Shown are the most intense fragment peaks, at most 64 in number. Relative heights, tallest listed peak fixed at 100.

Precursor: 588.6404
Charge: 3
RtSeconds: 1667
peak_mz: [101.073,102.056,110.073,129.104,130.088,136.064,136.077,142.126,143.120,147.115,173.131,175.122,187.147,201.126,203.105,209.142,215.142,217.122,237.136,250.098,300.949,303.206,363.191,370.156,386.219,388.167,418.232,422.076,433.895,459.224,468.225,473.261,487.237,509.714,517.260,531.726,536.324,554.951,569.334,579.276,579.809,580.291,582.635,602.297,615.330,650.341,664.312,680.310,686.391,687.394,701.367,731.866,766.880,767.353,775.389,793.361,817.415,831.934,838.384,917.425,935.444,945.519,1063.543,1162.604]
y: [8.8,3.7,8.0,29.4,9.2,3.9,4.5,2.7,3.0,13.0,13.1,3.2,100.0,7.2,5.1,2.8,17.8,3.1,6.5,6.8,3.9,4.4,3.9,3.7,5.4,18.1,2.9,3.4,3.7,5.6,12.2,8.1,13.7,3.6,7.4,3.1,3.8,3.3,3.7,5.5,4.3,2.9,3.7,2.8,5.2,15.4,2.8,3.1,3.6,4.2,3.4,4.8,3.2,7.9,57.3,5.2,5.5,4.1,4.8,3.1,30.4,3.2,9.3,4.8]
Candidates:
#1 TISYHVKPASTSESEK | 0.99
Mods: none; Chemical formula: C76H122N20O28; Calculated mass: 1762.8737 Da; Precursor error: +14.5 ppm; Bond coverage: 13 of 15; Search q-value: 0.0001; Source protein: GntR family transcriptional regulator (RAK27_08960, A0AAW9JQ40); Organism: Carnobacterium maltaromaticum
Identified fragments: y1 +K 147.115 | y3 +SE 363.191 | y5 +SE 579.276 | y6 +T 680.310 | y7 +S 767.353 | y8 +A 838.384 | y9 +P 935.444 | y9++ 468.225 | y10 +K 1063.543 | y11 +V 1162.604 | y12++ +H 650.341 | y13++ +Y 731.866 | y14++ +S 775.389 | y14+++ 517.260 | y15++ +I 831.934 | b2 +TI 215.142 | b5 +SYH 602.297 | b6 +V 701.367 | y1-H2O 129.104 | y1-NH3 130.088 | y9-H2O 917.425 | y9-H2O++ 459.224 | y14-NH3++ 766.880 | a2 187.147 | parent-H2O+++ 582.635 | internal IS-CO 173.131 | internal IS 201.126 | internal HV-CO 209.142 | internal HV 237.136 | internal SYH-H2O 370.156 | internal SYH 388.167 | internal SYHV 487.237 | immonium E 102.056 | immonium H 110.073 | immonium Y 136.077

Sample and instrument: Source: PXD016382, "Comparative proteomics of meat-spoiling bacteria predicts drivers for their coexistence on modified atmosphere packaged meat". Conditions of this sample: material: bacterial cells; medium: meat simulation medium; time: exponential growth phase. The proteins had been digested by trypsin. The measurements used Q Exactive HF-X as the mass spectrometer and HCD for fragmentation.